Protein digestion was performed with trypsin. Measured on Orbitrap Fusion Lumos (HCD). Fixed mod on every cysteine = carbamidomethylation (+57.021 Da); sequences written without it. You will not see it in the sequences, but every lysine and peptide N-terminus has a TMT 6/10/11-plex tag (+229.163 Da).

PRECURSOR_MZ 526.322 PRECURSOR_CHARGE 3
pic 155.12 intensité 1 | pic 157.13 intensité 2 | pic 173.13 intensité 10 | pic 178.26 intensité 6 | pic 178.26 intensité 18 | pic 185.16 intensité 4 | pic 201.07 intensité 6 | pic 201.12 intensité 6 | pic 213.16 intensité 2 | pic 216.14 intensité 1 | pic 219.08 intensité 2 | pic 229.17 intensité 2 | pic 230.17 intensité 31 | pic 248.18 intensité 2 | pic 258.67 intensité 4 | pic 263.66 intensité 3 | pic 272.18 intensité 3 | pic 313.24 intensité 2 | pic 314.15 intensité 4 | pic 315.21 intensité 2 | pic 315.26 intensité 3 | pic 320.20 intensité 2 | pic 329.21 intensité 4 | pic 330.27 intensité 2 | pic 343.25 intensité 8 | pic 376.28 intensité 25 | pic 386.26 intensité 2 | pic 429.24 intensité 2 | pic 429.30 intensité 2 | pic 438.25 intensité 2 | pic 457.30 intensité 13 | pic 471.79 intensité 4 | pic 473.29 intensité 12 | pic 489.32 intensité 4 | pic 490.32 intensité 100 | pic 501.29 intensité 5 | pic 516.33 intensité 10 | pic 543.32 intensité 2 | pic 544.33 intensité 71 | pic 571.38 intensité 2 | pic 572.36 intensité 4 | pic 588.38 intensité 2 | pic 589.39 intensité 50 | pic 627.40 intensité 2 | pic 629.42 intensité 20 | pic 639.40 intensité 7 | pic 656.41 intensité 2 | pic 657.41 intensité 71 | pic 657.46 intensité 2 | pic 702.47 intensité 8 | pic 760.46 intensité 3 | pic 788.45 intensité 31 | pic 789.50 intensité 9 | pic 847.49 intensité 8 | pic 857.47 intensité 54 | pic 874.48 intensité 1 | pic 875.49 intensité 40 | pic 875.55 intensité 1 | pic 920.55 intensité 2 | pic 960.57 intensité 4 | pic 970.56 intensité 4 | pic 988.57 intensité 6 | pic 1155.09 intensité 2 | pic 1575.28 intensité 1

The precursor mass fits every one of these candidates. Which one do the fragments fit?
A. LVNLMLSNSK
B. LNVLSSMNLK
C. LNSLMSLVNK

C
Matches (b and y ions) = 2 for A, 3 for B and 13 for C.

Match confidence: 99%
Matched peaks: 173.13 = int(SL-CO), 185.16 = int(LV-CO), 201.07 = int(MS-H2O), 201.12 = int(SL), 213.16 = int(LV), 219.08 = int(MS), 230.17 = tag ion, 315.26 = a1, 343.25 = b1, 376.28 = y1, 429.30 = a2, 457.30 = b2, 473.29 = y2-NH3, 490.32 = y2, 516.33 = a3, 544.33 = b3, 571.38 = y3-H2O, 572.36 = y3-NH3, 589.39 = y3, 629.42 = a4, 639.40 = b4-H2O, 657.41 = b4, 702.47 = y4, 760.46 = a5, 788.45 = b5, 789.50 = y5, 847.49 = a6, 857.47 = b6-H2O, 875.49 = b6, 920.55 = y6, 960.57 = a7, 970.56 = b7-H2O, 988.57 = b7